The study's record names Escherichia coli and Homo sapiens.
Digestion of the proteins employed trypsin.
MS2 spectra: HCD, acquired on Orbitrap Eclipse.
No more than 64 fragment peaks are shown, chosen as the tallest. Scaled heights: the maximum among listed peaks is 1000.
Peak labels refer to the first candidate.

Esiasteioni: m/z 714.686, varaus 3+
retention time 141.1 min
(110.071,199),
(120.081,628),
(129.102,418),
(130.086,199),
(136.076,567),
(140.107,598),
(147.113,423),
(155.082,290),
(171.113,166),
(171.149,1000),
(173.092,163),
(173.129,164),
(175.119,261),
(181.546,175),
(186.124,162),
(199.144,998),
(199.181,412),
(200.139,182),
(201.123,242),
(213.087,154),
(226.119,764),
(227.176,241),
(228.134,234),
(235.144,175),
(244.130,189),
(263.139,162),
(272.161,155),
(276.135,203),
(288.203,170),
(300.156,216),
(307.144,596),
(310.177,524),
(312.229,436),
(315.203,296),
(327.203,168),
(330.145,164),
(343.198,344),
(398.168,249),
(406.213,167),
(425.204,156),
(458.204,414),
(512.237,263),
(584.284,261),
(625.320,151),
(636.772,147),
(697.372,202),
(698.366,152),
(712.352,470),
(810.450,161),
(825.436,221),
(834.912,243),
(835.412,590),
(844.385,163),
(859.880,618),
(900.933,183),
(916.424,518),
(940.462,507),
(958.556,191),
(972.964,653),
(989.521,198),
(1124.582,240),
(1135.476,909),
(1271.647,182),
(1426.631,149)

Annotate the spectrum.
226.119: b3-H2O, 120.081: immonium F, 136.076: immonium Y, 310.177: y2, 940.462: y8, 712.352: y6, 147.113: y1, 129.102: y1-H2O, 343.198: b4, 315.203: a4, 155.082: b2-H2O, 512.237: y4, 398.168: internal PDGQ, 834.912: y14²⁺, 1124.582: y9, 825.436: y7, 130.086: y1-NH3, 244.130: b3, 1271.647: y10, 173.092: b2, 425.204: y3, 272.161: internal TAV, 625.320: y5

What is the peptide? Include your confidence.
ATAVMPDGQFK[+56.0262]DISLSDYK - 90%

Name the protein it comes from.
Peroxiredoxin-1 (PRDX1, Q06830, Homo sapiens), residues 17 to 35.